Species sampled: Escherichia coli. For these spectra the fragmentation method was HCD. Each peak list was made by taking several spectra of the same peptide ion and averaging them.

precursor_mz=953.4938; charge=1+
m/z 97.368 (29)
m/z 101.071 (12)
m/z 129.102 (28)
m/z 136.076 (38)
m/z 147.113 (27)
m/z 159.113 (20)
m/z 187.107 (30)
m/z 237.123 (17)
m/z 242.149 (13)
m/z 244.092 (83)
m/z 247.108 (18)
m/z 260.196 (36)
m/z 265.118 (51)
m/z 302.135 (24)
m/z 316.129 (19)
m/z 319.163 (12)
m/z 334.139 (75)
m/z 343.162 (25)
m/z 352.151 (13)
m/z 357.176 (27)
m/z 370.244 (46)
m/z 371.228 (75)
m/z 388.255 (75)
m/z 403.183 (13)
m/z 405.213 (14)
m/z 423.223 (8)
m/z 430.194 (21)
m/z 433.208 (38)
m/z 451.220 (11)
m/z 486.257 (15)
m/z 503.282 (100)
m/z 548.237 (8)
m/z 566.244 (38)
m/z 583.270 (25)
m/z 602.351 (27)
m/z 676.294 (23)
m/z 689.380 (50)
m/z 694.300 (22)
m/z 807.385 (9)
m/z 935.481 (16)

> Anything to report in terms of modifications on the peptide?
Modifications to report: none.

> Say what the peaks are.
147.113 -> y1 +K | 260.196 -> y2 +L | 388.255 -> y3 +Q | 503.282 -> y4 +D | 602.351 -> y5 +V | 689.380 -> y6 +S | 265.118 -> b2 +YT | 352.151 -> b3 +S | 451.220 -> b4 +V | 566.244 -> b5 +D | 694.300 -> b6 +Q | 807.385 -> b7 +L | 129.102 -> y1-H2O | 370.244 -> y3-H2O | 486.257 -> y4-NH3 | 433.208 -> b4-H2O | 548.237 -> b5-H2O | 676.294 -> b6-H2O | 237.123 -> a2 | 423.223 -> a4 | 935.481 -> parent-H2O | 159.113 -> int(SV-CO) | 187.107 -> int(SV) | 242.149 -> int(QL) | 244.092 -> int(DQ) | 302.135 -> int(SVD) | 343.162 -> int(VDQ) | 357.176 -> int(DQL) | 403.183 -> int(TSVD) | 430.194 -> int(SVDQ) | 101.071 -> imm Q | 136.076 -> imm Y

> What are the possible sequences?
YTSVDQLK
How sure: high, 99%

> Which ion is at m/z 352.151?
Identity of m/z 352.151: b3 - the first 3 residues (YTS), charge 1+.

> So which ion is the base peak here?
m/z 503.282 corresponds to y4, i.e. the last 4 residues (DQLK), charge 1+.